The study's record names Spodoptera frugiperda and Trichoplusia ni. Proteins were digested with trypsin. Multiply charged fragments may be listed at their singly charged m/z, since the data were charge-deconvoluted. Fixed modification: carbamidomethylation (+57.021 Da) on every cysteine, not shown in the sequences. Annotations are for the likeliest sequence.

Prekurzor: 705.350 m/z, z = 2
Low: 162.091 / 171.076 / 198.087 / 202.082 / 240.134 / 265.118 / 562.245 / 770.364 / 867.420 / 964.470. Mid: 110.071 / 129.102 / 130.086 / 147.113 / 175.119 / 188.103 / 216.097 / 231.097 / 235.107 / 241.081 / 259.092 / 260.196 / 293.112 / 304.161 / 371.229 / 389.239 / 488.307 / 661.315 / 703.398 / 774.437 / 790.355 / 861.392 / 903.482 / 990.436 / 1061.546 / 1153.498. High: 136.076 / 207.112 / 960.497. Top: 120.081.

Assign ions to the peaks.
- Imm-F, 120.081
- y1-H2O, 129.102
- y1-NH3, 130.086
- y1, 147.113
- internal NT-CO, 188.103
- internal NT-H2O, 198.087
- internal SN, 202.082
- a2, 207.112
- internal NT, 216.097
- b2, 235.107
- y2, 260.196
- y3-H2O, 371.229
- y3, 389.239
- y4, 488.307
- y6, 703.398
- y7, 774.437
- y8, 903.482
- y9, 960.497
- y10, 1061.546

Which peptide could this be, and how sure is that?
FSNTGEASQVEIK
Probability correct: 99%

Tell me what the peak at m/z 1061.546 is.
That peak, m/z 1061.546, is y10: the last 10 residues (TGEASQVEIK), charge 1+.

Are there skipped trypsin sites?
Count: 0.